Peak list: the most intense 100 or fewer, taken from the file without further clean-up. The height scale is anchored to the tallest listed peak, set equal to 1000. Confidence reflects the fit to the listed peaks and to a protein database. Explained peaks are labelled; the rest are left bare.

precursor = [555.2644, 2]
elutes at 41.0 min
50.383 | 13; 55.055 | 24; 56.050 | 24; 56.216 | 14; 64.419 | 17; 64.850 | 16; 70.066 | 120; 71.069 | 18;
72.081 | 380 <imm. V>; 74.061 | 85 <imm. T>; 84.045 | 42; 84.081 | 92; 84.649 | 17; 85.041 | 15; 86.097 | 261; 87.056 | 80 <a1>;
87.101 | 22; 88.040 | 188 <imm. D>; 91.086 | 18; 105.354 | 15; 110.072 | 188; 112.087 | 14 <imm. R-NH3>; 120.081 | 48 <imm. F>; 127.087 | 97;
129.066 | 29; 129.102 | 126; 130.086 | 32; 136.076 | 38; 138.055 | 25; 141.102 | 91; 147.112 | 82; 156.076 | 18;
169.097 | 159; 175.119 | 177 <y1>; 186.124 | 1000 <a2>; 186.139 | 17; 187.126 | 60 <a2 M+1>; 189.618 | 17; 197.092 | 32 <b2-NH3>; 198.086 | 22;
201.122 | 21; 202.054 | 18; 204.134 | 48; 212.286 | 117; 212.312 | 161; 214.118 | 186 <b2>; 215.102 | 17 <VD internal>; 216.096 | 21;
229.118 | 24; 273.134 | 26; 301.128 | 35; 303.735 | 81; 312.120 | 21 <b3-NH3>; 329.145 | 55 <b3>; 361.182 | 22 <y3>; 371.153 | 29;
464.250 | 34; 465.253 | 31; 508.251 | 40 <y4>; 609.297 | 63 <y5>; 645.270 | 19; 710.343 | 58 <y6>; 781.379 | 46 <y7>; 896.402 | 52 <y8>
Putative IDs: {"NVDATTFADR": "secure, 99%"}
Molecular formula: C46H72N14O18
Mass error: -0.6 ppm
Intensity explained: 53%
Backbone bonds with an ion: 7 of 9
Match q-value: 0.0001

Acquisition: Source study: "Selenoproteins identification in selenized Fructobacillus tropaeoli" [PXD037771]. Biological source: Fructobacillus tropaeoli. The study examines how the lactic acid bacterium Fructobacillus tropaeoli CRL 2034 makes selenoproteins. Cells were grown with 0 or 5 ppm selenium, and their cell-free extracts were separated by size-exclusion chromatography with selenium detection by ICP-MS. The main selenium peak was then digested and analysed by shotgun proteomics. Cell-free extract separated by SEC (Superdex 200) with ICP-MS detection of Se; main peak collected, reduced (DTT), alkylated (iodoacetamide), trypsin digested on filter; nanoLC C18 90 min gradient, Q Exactive HF MS/MS. Recorded for this sample: strain: CRL 2034; material: cell-free extract; medium: MRSf; time: 24 h growth; extract: size-exclusion chromatography selenium peak fraction, trypsin digest. Digestion was done with trypsin. The spectra come from Q Exactive HF, and fragmentation was by HCD.